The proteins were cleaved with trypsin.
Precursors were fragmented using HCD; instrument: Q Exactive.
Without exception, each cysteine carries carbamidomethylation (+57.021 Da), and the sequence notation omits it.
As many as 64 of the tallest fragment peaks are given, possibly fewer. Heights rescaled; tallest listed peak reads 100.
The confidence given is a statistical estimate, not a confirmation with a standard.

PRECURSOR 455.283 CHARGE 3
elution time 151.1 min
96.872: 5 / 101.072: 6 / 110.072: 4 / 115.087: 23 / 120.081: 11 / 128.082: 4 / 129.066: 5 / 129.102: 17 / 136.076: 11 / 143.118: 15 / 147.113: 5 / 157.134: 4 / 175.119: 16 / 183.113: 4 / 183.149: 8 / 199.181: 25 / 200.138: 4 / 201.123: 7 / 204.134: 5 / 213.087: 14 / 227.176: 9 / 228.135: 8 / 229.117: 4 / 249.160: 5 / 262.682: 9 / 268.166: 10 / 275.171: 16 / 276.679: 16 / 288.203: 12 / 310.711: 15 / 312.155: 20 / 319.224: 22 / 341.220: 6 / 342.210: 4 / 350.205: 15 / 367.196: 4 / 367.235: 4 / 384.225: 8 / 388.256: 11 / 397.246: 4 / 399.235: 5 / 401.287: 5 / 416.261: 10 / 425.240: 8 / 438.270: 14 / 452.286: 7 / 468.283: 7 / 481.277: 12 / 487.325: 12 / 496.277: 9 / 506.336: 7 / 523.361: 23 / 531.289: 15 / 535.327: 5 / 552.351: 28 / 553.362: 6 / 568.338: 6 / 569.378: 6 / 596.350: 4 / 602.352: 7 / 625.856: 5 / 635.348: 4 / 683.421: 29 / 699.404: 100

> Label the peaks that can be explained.
147.113 (y1), 204.134 (y2), 275.171 (y3), 388.256 (y4), 487.325 (y5), 602.352 (y6), 699.404 (y7), 350.205 (y7++), 552.351 (b5), 276.679 (b5++), 129.102 (y1-H2O), 438.270 (b4-NH3), 535.327 (b5-NH3), 268.166 (b5-NH3++), 312.155 (internal PDV), 341.220 (internal VLAG), 425.240 (internal LPDV), 496.277 (internal PDVLA)

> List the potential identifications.
1) VKLNPLPDVLAGK 99%